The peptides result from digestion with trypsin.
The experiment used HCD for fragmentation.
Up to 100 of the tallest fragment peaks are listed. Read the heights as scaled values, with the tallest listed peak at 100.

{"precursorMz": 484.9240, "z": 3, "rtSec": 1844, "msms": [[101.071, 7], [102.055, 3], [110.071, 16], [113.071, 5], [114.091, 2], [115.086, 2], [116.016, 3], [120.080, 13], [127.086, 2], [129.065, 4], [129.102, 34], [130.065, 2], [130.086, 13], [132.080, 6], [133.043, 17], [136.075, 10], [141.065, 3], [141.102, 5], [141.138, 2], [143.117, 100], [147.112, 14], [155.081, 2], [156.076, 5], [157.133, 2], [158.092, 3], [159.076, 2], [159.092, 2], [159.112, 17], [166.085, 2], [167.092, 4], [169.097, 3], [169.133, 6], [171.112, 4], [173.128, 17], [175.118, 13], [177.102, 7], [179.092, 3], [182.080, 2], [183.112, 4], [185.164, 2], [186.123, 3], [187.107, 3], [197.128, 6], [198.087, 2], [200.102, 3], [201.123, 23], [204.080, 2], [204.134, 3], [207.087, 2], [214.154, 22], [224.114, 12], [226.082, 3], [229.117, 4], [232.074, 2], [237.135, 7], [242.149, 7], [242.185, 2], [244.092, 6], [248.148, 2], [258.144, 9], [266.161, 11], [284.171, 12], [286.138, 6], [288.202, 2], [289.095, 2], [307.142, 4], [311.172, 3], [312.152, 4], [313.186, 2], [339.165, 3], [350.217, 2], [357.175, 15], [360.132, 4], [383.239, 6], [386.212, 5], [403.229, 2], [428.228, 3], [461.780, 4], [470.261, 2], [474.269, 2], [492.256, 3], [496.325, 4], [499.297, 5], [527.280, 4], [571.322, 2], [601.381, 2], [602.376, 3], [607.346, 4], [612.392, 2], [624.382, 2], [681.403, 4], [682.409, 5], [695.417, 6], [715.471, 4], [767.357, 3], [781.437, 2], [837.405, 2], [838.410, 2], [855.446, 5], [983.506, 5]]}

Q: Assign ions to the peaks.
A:
  147.112 y1 +K
  284.171 y2 +H
  383.239 y3 +V
  496.325 y4 +I
  624.382 y5 +Q
  695.417 y6 +A
  855.446 y7 +C[+57.0215]
  428.228 y7++
  983.506 y9 +GA
  492.256 y9++
  171.112 b1 +[+57.0215]-L
  242.149 b2 +A
  357.175 b3 +D
  470.261 b4 +I
  527.280 b5 +G
  129.102 y1-H2O
  130.086 y1-NH3
  266.161 y2-H2O
  339.165 b3-H2O
  143.117 a1
  214.154 a2
  286.138 int DIG
  289.095 int GAC[+57.0215]
  313.186 int AQI
  350.217 int IVH
  360.132 int C[+57.0215]AQ
  101.071 imm Q
  110.071 imm H
  133.043 imm C(cam)

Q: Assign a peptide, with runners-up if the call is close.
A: [+57.0215]-LADIGAC[+57.0215]AQIVHK (good)

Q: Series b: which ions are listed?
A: b1, b2, b3, b4 and b5.